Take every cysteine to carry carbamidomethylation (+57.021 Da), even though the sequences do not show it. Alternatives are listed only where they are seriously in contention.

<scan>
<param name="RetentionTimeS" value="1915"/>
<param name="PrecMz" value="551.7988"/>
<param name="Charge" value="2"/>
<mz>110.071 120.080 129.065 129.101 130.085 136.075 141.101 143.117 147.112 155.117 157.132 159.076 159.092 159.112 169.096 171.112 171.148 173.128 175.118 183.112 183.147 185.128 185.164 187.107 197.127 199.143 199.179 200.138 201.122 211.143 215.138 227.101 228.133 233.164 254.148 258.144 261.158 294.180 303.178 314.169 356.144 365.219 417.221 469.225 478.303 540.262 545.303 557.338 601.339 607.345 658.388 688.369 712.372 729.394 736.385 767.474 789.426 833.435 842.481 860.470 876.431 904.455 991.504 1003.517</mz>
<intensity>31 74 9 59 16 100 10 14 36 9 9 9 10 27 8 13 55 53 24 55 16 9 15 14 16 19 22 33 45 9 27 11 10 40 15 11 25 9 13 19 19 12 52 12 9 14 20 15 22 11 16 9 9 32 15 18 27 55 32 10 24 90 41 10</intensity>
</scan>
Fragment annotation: y1 +R = 175.118; y2 +Q = 303.178; y4 +LE = 545.303; y5 +L = 658.388; y6 +M = 789.426; y7 +D = 904.455; y8 +V = 1003.517; b2 +VV = 199.143; b3 +D = 314.169; a2 = 171.148
Candidate sequences: {"VVDMLLEQR": 0.99}
PTMs: none
Chemical formula: C47H83N13O15S

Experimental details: Conditions of this sample: organism: human gut metagenome; material: feces (ex vivo cultured gut microbiota). Peptides were generated by digestion with trypsin. These are HCD spectra acquired on Orbitrap Exploris 480.